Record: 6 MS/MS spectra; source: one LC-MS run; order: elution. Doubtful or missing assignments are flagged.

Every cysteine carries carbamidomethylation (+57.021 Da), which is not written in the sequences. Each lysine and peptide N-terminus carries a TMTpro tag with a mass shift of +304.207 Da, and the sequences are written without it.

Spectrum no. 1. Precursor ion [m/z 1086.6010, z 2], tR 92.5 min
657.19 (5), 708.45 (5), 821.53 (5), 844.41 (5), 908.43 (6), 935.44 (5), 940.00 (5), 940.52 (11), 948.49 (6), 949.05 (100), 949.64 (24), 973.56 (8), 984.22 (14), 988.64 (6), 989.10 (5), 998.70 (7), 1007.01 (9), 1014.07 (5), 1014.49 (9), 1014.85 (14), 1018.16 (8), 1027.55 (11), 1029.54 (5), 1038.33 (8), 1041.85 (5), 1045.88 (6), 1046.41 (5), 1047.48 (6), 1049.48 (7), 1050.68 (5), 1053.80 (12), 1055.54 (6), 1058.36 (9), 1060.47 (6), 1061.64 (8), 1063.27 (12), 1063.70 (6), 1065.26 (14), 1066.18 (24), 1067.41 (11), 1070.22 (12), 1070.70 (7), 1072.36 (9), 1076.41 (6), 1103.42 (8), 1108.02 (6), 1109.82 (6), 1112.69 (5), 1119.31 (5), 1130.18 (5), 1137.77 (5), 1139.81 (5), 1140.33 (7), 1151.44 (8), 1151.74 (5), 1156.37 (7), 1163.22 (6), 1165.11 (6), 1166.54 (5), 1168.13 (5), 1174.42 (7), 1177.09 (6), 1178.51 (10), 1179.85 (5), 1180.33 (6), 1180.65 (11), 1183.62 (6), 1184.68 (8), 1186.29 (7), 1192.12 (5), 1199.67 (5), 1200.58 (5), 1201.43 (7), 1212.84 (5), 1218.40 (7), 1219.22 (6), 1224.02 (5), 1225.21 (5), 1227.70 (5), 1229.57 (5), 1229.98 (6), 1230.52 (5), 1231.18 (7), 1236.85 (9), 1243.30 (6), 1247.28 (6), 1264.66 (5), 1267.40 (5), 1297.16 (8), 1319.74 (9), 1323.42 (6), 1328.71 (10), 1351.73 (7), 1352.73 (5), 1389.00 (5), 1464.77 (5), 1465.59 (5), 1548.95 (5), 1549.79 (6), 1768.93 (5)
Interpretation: VLNNVESGFSLKPC
Reliability: high
Not ruled out: -
Mods: only the fixed ones; Specificity: one end was not made by the enzyme
Ion assignments: {"708.45": "y3", "821.53": "y4", "908.43": "y5", "1055.54": "y6", "1112.69": "y7", "1199.67": "y8", "1328.71": "y9", "1768.93": "y13", "844.41": "b5", "973.56": "b6", "1060.47": "b7", "1264.66": "b9", "1351.73": "b10", "1464.77": "b11", "949.05": "b12^2", "1352.73": "b10 13C", "1465.59": "b11 13C"}

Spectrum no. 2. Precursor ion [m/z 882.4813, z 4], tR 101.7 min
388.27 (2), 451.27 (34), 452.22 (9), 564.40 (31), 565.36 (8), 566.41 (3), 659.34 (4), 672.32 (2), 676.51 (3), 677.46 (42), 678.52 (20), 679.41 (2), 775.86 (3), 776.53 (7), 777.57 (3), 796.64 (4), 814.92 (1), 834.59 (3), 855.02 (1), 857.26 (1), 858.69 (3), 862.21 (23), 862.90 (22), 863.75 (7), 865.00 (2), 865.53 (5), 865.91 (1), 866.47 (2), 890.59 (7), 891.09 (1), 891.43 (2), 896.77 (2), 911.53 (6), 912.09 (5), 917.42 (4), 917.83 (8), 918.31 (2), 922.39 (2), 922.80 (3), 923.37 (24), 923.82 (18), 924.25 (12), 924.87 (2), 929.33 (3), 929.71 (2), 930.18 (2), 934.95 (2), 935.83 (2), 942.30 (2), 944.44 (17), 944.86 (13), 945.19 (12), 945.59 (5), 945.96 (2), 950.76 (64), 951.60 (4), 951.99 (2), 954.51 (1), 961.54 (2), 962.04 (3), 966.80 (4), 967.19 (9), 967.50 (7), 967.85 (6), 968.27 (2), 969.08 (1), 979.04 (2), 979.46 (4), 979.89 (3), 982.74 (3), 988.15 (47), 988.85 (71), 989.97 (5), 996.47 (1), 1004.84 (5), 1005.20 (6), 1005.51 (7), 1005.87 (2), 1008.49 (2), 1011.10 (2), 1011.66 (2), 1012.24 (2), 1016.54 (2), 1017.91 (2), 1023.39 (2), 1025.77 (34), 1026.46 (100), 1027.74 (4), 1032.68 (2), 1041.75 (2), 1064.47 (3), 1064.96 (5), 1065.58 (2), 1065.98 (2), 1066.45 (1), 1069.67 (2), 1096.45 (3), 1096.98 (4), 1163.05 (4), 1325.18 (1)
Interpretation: ENFLHM[Oxidation]SVQSDDALLGNPVNFTVILK with an M+1 precursor
Reliability: medium
Not ruled out: -
Ion assignments: {"451.27": "y1", "564.40": "y2", "677.46": "y3", "776.53": "y4", "944.44": "y23^3", "862.21": "b12^2", "1011.10": "b15^2", "452.22": "y1 13C", "565.36": "y2 13C", "678.52": "y3 13C", "777.57": "y4 13C"}

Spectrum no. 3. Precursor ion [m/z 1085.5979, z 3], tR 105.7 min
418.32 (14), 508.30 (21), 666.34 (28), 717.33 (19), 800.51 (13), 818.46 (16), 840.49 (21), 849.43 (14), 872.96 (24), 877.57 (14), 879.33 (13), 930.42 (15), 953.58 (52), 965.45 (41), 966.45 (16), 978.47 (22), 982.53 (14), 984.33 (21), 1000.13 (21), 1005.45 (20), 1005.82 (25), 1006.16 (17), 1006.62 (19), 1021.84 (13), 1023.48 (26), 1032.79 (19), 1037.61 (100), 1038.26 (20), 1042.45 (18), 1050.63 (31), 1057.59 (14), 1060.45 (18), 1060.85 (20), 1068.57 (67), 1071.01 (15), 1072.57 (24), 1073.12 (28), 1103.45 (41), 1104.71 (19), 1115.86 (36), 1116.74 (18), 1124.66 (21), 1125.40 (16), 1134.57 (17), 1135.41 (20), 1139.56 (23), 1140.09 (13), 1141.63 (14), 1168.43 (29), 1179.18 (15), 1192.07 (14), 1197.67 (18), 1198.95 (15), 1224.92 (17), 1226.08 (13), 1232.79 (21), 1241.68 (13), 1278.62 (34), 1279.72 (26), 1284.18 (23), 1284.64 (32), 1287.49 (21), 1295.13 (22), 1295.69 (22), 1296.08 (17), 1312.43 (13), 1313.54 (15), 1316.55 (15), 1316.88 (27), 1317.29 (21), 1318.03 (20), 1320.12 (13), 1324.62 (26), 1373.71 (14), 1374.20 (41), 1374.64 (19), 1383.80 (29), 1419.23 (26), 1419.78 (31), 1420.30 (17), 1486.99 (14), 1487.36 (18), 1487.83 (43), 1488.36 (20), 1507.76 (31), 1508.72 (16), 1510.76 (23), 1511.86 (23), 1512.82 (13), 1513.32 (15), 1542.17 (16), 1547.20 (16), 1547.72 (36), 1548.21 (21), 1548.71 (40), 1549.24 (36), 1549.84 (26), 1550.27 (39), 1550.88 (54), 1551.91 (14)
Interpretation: ITFPVDFVTADKFDEN[Deamidated]AQVGK
Reliability: medium
Not ruled out: ITFPVDFVTADKFDENAQ[Deamidated]VGK (very low)
Ion assignments for the first candidate: {"508.30": "y2", "1050.63": "y7", "1312.43": "y9", "872.96": "y10^2", "930.42": "y11^2", "1139.56": "y15^2", "1295.13": "y18^2", "1419.23": "y20^2", "418.32": "b1", "666.34": "b3", "1124.66": "b7", "1510.76": "b11", "1103.45": "b14^2", "1374.20": "b19^2", "1324.62": "b9 or b18^2", "1511.86": "b11 13C"}

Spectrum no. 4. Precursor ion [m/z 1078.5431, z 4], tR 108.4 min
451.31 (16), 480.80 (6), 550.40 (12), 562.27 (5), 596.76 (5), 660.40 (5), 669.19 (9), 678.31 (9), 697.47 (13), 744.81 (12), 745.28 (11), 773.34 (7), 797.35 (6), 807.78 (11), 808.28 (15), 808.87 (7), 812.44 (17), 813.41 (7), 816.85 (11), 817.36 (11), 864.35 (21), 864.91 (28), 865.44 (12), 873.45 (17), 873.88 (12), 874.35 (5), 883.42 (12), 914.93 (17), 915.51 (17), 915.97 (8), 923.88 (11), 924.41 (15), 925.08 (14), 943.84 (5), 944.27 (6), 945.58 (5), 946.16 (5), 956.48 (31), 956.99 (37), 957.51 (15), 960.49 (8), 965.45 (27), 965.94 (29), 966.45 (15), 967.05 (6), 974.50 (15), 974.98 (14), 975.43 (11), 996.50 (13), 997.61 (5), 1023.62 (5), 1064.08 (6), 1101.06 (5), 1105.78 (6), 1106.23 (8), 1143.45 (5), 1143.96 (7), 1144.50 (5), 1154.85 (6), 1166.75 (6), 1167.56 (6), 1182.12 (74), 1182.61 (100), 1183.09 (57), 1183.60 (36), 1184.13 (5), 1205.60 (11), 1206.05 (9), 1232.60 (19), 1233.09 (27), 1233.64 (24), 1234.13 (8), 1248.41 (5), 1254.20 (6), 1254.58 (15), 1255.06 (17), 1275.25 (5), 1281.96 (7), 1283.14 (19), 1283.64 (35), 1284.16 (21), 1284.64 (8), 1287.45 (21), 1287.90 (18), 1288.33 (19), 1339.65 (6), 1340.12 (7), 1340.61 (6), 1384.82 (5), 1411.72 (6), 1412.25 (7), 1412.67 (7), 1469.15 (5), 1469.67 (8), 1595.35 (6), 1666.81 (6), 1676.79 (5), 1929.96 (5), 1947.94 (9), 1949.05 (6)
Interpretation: NLQHYYSYDGSLTTPPCTENVHWFVLADFVK with an M+1 precursor
Reliability: fairly high
Not ruled out: -
Mods: only the fixed ones
Ion assignments: {"451.31": "y1", "550.40": "y2", "697.47": "y3", "812.44": "y4", "883.42": "y5", "996.50": "y6", "1182.61": "y17^2", "1233.09": "y18^2", "1283.64": "y19^2", "1339.65": "y20^2", "1469.15": "y23^2", "660.40": "b3", "797.35": "b4", "960.49": "b5", "480.80": "b5^2", "562.27": "b6^2", "744.81": "b9^2", "773.34": "b10^2", "817.36": "b11^2", "873.45": "b12^2", "924.41": "b13^2", "1947.94": "b14", "974.50": "b14^2", "1205.60": "b28^3", "1287.45": "b30^3", "1929.96": "b14-H2O", "1254.58": "b29^3 or y29-H2O^3", "813.41": "y4 13C", "997.61": "y6 13C", "1949.05": "b14 13C"}

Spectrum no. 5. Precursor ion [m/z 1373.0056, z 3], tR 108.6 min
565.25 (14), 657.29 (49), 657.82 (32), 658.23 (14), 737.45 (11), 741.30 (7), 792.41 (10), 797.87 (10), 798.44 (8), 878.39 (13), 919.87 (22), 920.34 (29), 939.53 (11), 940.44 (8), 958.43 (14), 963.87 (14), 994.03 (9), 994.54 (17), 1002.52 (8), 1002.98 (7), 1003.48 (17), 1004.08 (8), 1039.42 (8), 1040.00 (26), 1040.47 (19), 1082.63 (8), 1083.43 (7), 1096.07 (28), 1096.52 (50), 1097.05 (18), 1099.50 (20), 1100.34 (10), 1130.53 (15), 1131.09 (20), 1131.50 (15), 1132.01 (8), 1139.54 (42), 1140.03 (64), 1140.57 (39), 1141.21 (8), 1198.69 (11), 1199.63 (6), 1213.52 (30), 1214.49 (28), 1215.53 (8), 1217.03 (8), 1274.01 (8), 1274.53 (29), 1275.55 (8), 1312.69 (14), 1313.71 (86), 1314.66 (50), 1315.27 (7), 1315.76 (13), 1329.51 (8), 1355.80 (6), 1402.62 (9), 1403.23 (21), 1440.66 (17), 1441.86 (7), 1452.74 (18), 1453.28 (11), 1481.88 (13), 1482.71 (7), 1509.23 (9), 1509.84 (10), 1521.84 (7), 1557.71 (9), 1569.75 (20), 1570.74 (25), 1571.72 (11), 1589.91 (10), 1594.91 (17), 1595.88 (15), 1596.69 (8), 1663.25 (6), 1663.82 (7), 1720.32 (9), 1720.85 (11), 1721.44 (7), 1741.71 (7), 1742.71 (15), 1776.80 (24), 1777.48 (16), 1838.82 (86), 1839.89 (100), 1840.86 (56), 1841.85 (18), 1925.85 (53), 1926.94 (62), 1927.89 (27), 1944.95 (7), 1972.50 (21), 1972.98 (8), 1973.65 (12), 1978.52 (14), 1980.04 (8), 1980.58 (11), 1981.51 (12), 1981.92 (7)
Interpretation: KFWQ[Deamidated]DPALCCYLSPGDEQVNCFNINYLR
Reliability: fairly high
Not ruled out: -
Mods: deamidation on Q4; From protein: Extracellular matrix protein 1 (ECM1, A0A5K1UPK1)
Ion assignments: {"565.25": "y4", "792.41": "y6", "939.53": "y7", "1099.50": "y8", "1213.52": "y9", "1312.69": "y10", "1440.66": "y11", "1569.75": "y12", "1741.71": "y14", "1838.82": "y15", "920.34": "y15^2", "1925.85": "y16", "963.87": "y16^2", "737.45": "b1", "657.82": "b5^2", "798.44": "b8^2", "878.39": "b9^2", "958.43": "b10^2", "1040.00": "b11^2", "1096.52": "b12^2", "1140.03": "b13^2", "1217.03": "b15^2", "1274.53": "b16^2", "1403.23": "b18^2", "1452.74": "b19^2", "1509.84": "b20^2", "1589.91": "b21^2", "1663.25": "b22^2", "1720.32": "b23^2", "1776.80": "b24^2", "940.44": "y7 13C", "1100.34": "y8 13C", "1214.49": "y9 13C", "1839.89": "y15 13C", "1926.94": "y16 13C"}

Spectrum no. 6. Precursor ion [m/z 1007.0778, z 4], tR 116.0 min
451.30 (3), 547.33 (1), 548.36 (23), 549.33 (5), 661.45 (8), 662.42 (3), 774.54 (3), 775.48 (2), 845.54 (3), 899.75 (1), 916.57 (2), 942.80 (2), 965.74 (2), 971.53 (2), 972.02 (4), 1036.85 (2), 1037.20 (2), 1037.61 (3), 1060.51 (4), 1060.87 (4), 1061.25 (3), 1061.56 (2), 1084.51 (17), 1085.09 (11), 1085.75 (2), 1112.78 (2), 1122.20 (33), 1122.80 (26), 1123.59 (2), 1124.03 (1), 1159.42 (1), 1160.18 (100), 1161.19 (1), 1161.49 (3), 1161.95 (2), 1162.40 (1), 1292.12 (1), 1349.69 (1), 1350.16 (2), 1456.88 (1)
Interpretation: LIELDQYLDKDHYTLIDQSPVAAILPK with an M+1 precursor
Reliability: fairly high
Not ruled out: -
Mods: only the fixed ones; From protein: Ectonucleotide pyrophosphatase/phosphodiesterase family member 5 (ENPP5, G7MPH5)
Ion assignments: {"451.30": "y1", "548.36": "y2", "661.45": "y3", "774.54": "y4", "845.54": "y5", "916.57": "y6", "1112.78": "y8", "1085.09": "y23^3 or y17-NH3^2", "1122.20": "b24^3 or y24^3", "549.33": "y2 13C", "662.42": "y3 13C", "775.48": "y4 13C"}

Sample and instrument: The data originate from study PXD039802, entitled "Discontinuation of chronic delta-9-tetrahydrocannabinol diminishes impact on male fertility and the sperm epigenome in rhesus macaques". The sample was obtained from Macaca mulatta. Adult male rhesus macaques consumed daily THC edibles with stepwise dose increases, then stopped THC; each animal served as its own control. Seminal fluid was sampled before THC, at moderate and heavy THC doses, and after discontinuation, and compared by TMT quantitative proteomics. Seminal fluid proteins digested on S-Trap micro with trypsin, labelled with TMTpro 18-plex in two plexes with pooled references; 2D reversed-phase fractionation (20 fractions), 140-min LC, Orbitrap Fusion SPS-MS3. Recorded for this sample: run type: fraction series; material: seminal fluid; mixed conditions: pre-THC, moderate THC, heavy THC and post-discontinuation samples plus pooled reference. The digest was prepared with trypsin. Instrument of acquisition: Orbitrap Fusion. Fragment tolerance: 0.5 m/z.